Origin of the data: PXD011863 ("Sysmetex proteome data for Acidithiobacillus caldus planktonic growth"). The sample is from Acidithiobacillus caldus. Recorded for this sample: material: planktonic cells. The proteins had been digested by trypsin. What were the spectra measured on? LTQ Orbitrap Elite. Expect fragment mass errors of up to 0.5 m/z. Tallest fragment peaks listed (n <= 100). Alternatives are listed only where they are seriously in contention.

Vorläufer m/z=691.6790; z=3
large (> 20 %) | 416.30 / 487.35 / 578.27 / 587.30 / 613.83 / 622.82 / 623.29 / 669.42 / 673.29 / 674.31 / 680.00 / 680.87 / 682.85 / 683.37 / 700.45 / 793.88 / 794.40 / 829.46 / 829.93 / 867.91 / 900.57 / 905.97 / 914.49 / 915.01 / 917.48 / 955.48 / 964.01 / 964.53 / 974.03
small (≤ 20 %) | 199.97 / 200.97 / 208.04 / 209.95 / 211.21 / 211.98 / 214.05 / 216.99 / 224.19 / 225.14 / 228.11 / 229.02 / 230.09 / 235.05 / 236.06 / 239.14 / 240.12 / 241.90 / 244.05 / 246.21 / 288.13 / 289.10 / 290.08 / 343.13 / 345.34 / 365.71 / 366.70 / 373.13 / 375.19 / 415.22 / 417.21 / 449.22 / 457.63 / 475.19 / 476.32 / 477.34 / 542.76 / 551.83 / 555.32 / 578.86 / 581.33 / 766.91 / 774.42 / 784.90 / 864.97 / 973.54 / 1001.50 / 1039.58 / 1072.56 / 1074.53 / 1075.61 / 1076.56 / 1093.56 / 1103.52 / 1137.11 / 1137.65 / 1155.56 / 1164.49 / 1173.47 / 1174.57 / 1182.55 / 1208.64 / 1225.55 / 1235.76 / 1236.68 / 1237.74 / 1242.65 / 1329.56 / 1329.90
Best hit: AGSTAHFEAETAAENVAAVVK
How sure: almost certain, 99%
Chemical formula: C89H141N25O32
Calculated mass: 2072.0174 Da
Matched intensity: 37%
Backbone bonds with an ion: 10 of 20
From protein: Pyridine nucleotide-disulfide oxidoreductase (BAE27_14020, A0A1E7YZ70)
Measured neutral mass: 2072.015 Da
Order not fixed by the main ion series: A1-E10, N15-V16
Annotated peaks:
829.46  y_8
900.57  y_9
578.27  b_12-H2O 2+
793.88  b_16 2+
964.01  b_20 2+
487.35  y_5
700.45  y_7
416.30  y_4
914.49  b_19 2+
622.82  b_13 2+
613.83  b_13-H2O 2+
587.30  b_12 2+
864.97  b_18 2+
784.90  b_16-H2O 2+
246.21  y_2
1001.50  b_10 or y_20 2+
542.76  b_11-H2O 2+
477.34  y_10-H2O 2+
551.83  b_11 2+
289.10  a_4
345.34  y_3
415.22  y_8 2+
417.21  y_4 isotope
1173.47  b_12
228.11  y_2-H2O
1072.56  y_11
1174.57  b_12 isotope
1155.56  b_12-H2O